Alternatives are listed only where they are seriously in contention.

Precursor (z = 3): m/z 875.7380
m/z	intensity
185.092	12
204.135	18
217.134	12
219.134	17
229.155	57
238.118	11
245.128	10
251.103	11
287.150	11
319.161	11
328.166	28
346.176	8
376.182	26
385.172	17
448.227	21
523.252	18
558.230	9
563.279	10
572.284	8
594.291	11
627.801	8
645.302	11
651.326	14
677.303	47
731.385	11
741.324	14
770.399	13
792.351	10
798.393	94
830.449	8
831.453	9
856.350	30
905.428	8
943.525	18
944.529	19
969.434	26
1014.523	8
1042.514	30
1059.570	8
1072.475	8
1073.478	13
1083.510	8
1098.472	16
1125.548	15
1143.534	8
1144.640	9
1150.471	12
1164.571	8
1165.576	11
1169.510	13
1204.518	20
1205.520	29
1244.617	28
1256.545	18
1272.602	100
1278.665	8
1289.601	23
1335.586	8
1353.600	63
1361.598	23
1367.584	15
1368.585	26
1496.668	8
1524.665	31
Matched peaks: 204.14 is y2 +GK, 319.16 is y3 +N(+0.98), 376.18 is y4 +G, 523.25 is y5 +F, 594.29 is y6 +A, 741.32 is y7 +M(+15.99), 856.35 is y8 +D, 969.43 is y9 +I, 1098.47 is y10 +E, 1169.51 is y11 +A, 1256.55 is y12 +S, 1353.60 is y13 +P, 677.30 is y13 2+, 792.35 is y15 2+ +TE, 651.33 is b5, 798.39 is b6 +F, 448.23 is b7 2+ +P, 1042.51 is b8 +F, 572.28 is b9 2+ +T, 1272.60 is b10 +E, 1289.60 is y13-CH4SO, 1335.59 is y13-H2O, 645.30 is y13-CH4SO 2+, 287.15 is b2-NH3, 1125.55 is b9-H2O, 563.28 is b9-H2O 2+, 627.80 is b10-H2O 2+, 770.40 is a6, 1014.52 is a8, 1244.62 is a10, 185.09 is int PS, 217.13 is int FP-CO, 245.13 is int FP, 251.10 is int SY, 328.17 is int PFT-H2O, 346.18 is int PFT, 385.17 is int EPSA
Sequence: FRPSYFPFTEPSAEIDM(+15.99)AFGN(+0.98)GK
ID confidence: 99%
Formula: C121H169N27O37S | Theoretical neutral mass: 2624.1893 Da | Matched intensity: 67% | Cleavages seen: 17 of 22 | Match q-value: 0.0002 | Neutral mass: 2624.192 Da

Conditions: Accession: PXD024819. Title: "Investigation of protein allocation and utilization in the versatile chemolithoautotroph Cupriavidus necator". The sample was obtained from Cupriavidus necator H16. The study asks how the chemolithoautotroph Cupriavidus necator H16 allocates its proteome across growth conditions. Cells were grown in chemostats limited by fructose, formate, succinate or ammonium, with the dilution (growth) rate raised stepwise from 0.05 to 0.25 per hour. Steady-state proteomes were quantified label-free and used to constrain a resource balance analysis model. Sample details: strain: H16 (DSM 428); genome: GCA_000009285.2; material: whole cells; setting: chemostat steady state; medium: minimal medium, ammonium limitation (fructose carbon source); dilution rate: 0.25 per hour. Proteolysis: trypsin. Note that the data were acquired on Q Exactive HF with HCD fragmentation.